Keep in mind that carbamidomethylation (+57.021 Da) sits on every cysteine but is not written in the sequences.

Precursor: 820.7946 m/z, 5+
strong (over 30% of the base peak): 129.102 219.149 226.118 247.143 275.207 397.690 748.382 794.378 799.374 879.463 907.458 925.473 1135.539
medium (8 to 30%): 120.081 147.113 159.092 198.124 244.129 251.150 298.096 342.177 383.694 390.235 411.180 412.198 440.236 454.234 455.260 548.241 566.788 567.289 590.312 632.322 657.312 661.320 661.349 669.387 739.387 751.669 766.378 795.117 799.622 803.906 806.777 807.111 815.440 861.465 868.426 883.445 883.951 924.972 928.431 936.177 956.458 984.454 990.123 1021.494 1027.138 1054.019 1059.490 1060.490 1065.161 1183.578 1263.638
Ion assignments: y1 +K at 147.11; y2 +K at 275.21; y3 +D at 390.24; y5 +AE at 590.31; y6 +A at 661.35; y7 +S at 748.38; y8 +L at 861.47; y9 +C at 1021.49; y10 +N at 1135.54; y11 +K at 1263.64; y11 2+ at 632.32; y13 2+ +TI at 739.39; y14 2+ +E at 803.91; y15 2+ +E at 868.43; y16 2+ +L at 924.97; y25 3+ at 990.12; y27 3+ +PQ at 1065.16; b2 +FV at 247.14; b5 +IHC at 657.31; b6 +H at 794.38; b6 2+ at 397.69; b7 +I at 907.46; b7 2+ at 454.23; b9 2+ +PQ at 566.79; b25 3+ at 1027.14; y1-H2O at 129.10; a2 at 219.15; a6 at 766.38; a7 at 879.46; internal PQ-CO at 198.12; internal PQ at 226.12; internal DK at 244.13; internal IH at 251.15; internal HC at 298.10; internal IHC at 411.18; internal PQW at 412.20; internal IHCH at 548.24; immonium F at 120.08; immonium W at 159.09; b9 2+ 13C at 567.29; y16 2+ 13C at 925.47
Peptide: FVIHCHIPQWGSDKCEEQLEETIKNCLSAAEDKK
Probability: 99%
Calculated monoisotopic mass: 4098.9238 Da | Precursor error: +3.1 ppm | Bonds covered: 19 of 33 | Source protein: Core histone macro-H2A.2 (MACROH2A2, Q9P0M6) | Organism: Homo sapiens | Stretches of unproven order: F1-V2, I3-C5, P8-Q9, W10-Q18, T22-I23, A30-E31

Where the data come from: The sample analysed here came from Homo sapiens. Digestion enzyme: trypsin. Fragmentation = HCD.